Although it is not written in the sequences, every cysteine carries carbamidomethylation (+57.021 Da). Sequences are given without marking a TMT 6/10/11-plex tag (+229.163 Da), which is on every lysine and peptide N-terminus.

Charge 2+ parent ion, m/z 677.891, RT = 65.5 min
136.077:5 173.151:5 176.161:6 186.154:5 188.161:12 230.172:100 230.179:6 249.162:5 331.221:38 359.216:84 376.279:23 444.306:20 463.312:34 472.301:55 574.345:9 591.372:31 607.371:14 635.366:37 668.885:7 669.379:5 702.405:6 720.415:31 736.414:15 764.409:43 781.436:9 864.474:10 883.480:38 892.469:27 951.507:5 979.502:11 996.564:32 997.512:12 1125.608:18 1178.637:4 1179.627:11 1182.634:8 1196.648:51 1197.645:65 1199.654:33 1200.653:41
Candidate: ELYEQSK (99%)
Calculated monoisotopic mass: 1353.7546 Da
Intensity explained: 70%
Bond coverage: 6 of 6
Protein: 33 kDa chaperonin (hslO, B8FS68)
Residues: 288-294
Measured neutral mass: 1353.767 Da
Stretches of unproven order: none
Peak identities: 136.077 imm Y, 230.172 intact tag, 331.221 a(1), 359.216 b(1), 376.279 y(1), 444.306 a(2), 463.312 y(2), 472.301 b(2), 574.345 y(3)-17, 591.372 y(3), 607.371 a(3), 635.366 b(3), 668.885 parent-18^2, 669.379 parent-17^2, 702.405 y(4)-18, 720.415 y(4), 736.414 a(4), 764.409 b(4), 864.474 a(5), 883.480 y(5), 892.469 b(5), 951.507 a(6), 979.502 b(6), 996.564 y(6)

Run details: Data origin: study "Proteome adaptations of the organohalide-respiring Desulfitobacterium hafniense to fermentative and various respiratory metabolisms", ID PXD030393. Taxonomy: Desulfitobacterium hafniense DCB-2. The sample: strain: DCB-2; material: cells; extract: OFF-Gel peptide fraction; fraction: 02. Protease: trypsin. Measured on Orbitrap Fusion Lumos (HCD).